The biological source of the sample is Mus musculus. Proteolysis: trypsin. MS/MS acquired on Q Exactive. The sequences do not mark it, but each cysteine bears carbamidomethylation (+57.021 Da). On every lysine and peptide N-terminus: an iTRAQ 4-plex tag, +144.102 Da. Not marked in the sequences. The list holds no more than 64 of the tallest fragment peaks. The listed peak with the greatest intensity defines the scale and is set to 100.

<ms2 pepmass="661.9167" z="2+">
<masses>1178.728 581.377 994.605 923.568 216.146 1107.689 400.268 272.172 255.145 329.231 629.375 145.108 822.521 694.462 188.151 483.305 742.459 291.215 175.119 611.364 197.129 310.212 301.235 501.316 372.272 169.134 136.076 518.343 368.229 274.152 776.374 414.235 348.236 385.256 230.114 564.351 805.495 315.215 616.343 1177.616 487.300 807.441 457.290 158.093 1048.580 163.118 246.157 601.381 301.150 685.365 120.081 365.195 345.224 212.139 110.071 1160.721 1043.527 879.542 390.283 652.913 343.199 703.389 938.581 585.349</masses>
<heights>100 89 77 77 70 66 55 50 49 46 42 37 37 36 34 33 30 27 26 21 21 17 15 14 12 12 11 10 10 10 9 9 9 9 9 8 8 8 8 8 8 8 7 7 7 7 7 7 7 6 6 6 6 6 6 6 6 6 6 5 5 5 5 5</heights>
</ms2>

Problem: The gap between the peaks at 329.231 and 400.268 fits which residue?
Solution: The two peaks differ by 71.037; this matches alanine (A), residue mass 71.037.

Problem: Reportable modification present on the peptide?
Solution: The answer is no.

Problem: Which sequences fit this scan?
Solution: ALATQLPVIPR
ID confidence: firm

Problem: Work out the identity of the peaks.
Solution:
mz,ion
581.377,y5
994.605,y9
923.568,y8
216.146,b1
1107.689,y10
400.268,b3
272.172,y2
255.145,y2-NH3
329.231,b2
629.375,b5
145.108,cleaved tag
822.521,y7
694.462,y6
188.151,a1
483.305,b4-H2O
742.459,b6
175.119,y1
611.364,b5-H2O
197.129,int(PV)
310.212,int(LPV)
301.235,a2
501.316,b4
372.272,a3
169.134,int(PV-CO)
368.229,y3-NH3
414.235,int(LATQ)
385.256,y3
230.114,int(TQ)
564.351,y5-NH3
805.495,y7-NH3
158.093,y1-NH3
601.381,a5
301.150,int(ATQ)
652.913,precursor-H2O++
343.199,int(TQL)
938.581,b8